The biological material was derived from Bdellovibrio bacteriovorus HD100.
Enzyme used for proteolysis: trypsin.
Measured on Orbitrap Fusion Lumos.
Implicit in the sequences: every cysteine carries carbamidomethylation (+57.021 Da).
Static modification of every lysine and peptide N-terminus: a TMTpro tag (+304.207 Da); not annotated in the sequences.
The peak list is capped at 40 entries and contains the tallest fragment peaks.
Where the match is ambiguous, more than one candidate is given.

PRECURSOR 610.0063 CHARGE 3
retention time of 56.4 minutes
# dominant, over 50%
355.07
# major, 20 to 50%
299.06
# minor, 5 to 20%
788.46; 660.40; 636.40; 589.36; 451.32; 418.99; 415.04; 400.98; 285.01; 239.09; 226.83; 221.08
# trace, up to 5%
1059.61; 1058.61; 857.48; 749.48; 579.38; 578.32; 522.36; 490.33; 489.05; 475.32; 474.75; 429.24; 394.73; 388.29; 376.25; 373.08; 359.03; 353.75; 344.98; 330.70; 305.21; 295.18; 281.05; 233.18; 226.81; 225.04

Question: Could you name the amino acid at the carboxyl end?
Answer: Glutamine [Q].

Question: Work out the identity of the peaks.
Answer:
mz,ion
579.38,y2
636.40,y3
749.48,y4
376.25,b1
475.32,b2
589.36,b3
660.40,b4
788.46,b5
305.21,cleaved tag

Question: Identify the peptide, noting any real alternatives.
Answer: AVNAQCMIGKQ (high)

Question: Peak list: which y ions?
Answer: y2, y3 and y4.